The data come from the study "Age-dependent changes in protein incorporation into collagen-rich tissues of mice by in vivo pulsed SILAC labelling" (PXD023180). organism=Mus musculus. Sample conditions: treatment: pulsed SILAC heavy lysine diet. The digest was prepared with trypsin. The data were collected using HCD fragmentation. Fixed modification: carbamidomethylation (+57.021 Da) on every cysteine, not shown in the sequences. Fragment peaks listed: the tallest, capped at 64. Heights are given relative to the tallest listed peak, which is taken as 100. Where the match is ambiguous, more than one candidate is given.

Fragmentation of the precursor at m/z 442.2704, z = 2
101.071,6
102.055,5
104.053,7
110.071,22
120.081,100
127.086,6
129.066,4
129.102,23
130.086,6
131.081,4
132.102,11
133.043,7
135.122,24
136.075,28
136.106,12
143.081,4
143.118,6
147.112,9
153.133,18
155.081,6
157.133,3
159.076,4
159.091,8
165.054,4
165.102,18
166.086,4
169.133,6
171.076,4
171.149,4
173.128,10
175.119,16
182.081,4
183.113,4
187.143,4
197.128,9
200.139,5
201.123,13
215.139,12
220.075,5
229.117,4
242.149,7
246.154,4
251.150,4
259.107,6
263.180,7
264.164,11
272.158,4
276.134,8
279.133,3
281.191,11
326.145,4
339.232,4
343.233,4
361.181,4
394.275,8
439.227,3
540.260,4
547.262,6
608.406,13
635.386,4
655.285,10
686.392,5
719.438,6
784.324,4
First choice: FQTLIQK(+6.02) (0.50); else FQTLLQK(+6.02) (0.50)
Measured neutral mass: 882.526 Da
Peak labels, taking the likeliest candidate: 153.133 is y1+, 281.191 is y2+, 394.275 is y3+, 608.406 is y5+, 276.134 is b2+, 135.122 is y1-H2O+, 136.106 is y1-NH3+, 263.180 is y2-H2O+, 264.164 is y2-NH3+, 719.438 is y6-NH3+, 259.107 is b2-NH3+, 101.071 is Imm-Q, 120.081 is Imm-F